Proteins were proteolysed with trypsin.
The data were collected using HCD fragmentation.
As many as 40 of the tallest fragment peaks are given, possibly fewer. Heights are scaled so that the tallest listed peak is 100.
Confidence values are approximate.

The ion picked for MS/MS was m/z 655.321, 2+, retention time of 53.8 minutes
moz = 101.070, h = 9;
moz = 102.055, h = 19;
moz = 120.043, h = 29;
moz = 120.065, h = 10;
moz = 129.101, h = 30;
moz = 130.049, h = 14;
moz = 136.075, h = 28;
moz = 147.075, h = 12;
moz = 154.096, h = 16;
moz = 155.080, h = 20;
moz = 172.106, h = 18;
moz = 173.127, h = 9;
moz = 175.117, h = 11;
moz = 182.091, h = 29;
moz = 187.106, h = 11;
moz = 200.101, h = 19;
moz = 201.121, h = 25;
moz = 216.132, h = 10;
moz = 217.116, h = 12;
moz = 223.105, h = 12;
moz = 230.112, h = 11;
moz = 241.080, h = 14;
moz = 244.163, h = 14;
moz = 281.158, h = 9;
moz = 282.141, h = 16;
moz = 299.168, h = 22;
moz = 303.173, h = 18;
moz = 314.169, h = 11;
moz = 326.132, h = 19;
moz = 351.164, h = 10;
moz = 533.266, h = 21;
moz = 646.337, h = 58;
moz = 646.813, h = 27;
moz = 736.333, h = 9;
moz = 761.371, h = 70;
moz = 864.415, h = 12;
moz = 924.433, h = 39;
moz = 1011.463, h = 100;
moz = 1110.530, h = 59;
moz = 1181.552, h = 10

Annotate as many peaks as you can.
[(175.117, "y1 +R"), (303.173, "y3 +GA"), (533.266, "y5 +TE"), (761.371, "y7 +DL"), (924.433, "y8 +Y"), (1011.463, "y9 +S"), (1110.530, "y10 +V"), (200.101, "b2 +QA"), (299.168, "b3 +V"), (182.091, "b2-18"), (281.158, "b3-18"), (282.141, "b3-17"), (101.070, "a1"), (172.106, "a2"), (187.106, "internal VS"), (102.055, "immonium E"), (136.075, "immonium Y")]

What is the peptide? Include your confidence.
QAVSYDLTEGAR
ID confidence: almost certain, 99%
Not ruled out: none